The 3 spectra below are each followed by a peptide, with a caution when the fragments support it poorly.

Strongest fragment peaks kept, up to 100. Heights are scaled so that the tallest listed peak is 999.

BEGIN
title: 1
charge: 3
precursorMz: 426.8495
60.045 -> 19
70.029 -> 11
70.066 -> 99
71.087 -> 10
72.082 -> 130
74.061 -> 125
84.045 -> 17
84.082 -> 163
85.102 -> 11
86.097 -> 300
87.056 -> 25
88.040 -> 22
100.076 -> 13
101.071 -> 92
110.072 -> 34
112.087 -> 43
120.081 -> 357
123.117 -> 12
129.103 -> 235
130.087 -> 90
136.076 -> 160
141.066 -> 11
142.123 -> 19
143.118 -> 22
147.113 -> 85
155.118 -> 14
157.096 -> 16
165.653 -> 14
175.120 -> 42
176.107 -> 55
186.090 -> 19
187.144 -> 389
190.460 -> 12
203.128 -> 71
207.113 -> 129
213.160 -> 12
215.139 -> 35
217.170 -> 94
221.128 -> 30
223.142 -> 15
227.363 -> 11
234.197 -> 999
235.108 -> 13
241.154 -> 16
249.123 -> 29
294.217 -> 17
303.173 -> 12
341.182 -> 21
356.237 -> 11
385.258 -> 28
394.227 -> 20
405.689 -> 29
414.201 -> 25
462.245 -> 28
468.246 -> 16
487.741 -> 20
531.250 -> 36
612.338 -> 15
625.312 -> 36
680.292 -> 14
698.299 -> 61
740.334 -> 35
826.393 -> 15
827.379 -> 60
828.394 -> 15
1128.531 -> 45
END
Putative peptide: unknown

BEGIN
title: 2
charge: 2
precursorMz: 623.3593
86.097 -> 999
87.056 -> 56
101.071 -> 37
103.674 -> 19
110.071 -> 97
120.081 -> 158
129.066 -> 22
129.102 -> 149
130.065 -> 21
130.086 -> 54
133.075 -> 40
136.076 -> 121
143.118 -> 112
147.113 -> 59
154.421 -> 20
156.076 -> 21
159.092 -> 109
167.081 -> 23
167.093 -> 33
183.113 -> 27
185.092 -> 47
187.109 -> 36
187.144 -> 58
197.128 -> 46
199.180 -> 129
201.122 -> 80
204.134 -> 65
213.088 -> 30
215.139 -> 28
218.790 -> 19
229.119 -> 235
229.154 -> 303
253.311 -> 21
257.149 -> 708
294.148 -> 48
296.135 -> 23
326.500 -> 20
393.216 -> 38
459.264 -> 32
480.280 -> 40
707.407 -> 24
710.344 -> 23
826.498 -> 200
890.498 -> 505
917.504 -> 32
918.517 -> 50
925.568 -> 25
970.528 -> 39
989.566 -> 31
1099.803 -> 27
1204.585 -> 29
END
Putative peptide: unidentified

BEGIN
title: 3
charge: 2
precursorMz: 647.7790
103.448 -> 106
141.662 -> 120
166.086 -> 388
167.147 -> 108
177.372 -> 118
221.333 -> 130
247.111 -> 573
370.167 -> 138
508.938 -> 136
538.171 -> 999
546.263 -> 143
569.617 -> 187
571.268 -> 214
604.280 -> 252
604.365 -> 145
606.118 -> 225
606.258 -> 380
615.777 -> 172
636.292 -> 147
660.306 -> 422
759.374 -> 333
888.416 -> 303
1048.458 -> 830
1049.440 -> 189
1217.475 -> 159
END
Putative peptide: unknown

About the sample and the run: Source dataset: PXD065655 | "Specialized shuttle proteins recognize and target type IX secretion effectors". Sample from Flavobacterium johnsoniae. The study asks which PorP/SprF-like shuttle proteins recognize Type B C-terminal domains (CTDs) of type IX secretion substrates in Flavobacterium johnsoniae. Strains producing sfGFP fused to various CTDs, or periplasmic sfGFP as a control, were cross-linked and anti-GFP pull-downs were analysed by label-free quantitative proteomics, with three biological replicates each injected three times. Protease: trypsin. The instrument was Q Exactive Plus. The software merged each recognised isotope cluster into one peak at charge 1.